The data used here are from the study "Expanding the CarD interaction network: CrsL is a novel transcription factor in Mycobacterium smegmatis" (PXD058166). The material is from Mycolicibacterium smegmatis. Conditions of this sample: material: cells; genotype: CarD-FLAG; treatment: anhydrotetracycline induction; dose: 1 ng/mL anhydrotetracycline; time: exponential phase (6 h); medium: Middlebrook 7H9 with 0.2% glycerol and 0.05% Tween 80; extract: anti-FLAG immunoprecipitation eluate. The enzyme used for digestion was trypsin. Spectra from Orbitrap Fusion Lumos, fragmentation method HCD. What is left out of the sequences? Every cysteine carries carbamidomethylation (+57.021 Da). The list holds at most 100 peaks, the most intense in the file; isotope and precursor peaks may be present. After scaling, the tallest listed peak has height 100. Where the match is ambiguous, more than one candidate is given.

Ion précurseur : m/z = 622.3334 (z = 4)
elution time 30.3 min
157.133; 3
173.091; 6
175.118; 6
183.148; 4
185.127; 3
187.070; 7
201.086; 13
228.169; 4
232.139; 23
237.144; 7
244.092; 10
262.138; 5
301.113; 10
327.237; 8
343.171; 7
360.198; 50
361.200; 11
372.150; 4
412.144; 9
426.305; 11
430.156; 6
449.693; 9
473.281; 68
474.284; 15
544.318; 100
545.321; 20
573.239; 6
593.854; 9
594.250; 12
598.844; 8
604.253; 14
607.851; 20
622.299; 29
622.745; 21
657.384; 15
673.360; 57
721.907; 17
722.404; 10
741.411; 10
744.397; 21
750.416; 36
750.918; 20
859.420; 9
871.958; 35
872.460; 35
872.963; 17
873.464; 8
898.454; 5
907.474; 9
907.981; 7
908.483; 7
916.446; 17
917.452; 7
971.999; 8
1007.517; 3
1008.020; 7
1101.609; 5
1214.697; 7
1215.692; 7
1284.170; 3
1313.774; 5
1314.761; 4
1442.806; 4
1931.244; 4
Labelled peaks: 175.118 = y1; 232.139 = y2; 360.198 = y3; 473.281 = y4; 237.144 = y4++; 544.318 = y5; 673.360 = y6; 744.397 = y7; 859.420 = y8; 916.446 = y9; 228.169 = b2; 327.237 = b3; 426.305 = b4; 1101.609 = b10; 1214.697 = b11; 607.851 = b11++; 1313.774 = b12; 657.384 = b12++; 1442.806 = b13; 721.907 = b13++; 750.416 = b14++; 871.958 = b17++; 907.474 = b18++; 971.999 = b19++; 1007.517 = b20++; 343.171 = y3-NH3; 598.844 = b11-H2O++; 741.411 = b14-H2O++; 157.133 = internal-AI-CO; 173.091 = internal-AE-CO; 185.127 = internal-AI; 187.070 = internal-EG; 201.086 = internal-AE; 244.092 = internal-AGD; 301.113 = internal-GAGD; 361.200 = y3 13C; 474.284 = y4 13C; 545.321 = y5 13C; 722.404 = b13++ 13C; 750.918 = b14++ 13C; 872.460 = b17++ 13C; 872.963 = b17++ 13C2; 873.464 = b17++ 13C3; 907.981 = b18++ 13C; 908.483 = b18++ 13C2; 917.452 = y9 13C; 1008.020 = b20++ 13C; 1215.692 = b11 13C
ID: KVVVTKDETTIVEGAGDAEAIQGR - high, 99%
Theoretical neutral mass: 2485.3024 Da
Precursor error: +0.8 ppm
Backbone bonds with an ion: 17 of 23
Species: Mycolicibacterium smegmatis
Order not shown by the fragments: K1-V2, T5-T10